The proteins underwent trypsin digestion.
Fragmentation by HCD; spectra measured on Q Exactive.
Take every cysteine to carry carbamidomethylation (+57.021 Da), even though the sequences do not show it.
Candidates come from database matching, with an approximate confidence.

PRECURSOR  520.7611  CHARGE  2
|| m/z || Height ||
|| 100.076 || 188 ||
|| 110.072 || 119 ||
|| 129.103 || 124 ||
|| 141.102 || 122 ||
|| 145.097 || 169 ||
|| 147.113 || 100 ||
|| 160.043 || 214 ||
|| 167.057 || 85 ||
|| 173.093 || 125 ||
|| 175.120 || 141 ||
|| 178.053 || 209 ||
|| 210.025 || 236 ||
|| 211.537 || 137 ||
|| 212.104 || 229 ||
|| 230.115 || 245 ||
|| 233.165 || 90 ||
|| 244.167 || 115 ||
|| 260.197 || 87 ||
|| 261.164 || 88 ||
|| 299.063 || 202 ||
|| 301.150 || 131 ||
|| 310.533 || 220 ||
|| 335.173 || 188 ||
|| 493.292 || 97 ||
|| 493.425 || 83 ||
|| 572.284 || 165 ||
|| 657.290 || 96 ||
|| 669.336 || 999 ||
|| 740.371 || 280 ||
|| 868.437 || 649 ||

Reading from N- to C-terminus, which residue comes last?
R (arginine).

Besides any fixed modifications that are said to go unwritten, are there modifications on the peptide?
No modification to report.

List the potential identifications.
ATGAAPSYFR
Chance of being right: 0.99

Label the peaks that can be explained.
175.120: y1, 572.284: y4, 669.336: y5, 335.173: y5++, 740.371: y6, 868.437: y8, 173.093: b2, 230.115: b3, 301.150: b4, 212.104: b3-H2O, 145.097: a2

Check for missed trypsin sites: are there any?
There are none.

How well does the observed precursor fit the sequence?
Theoretical m/z = 520.7616, thus error = -1.0 ppm.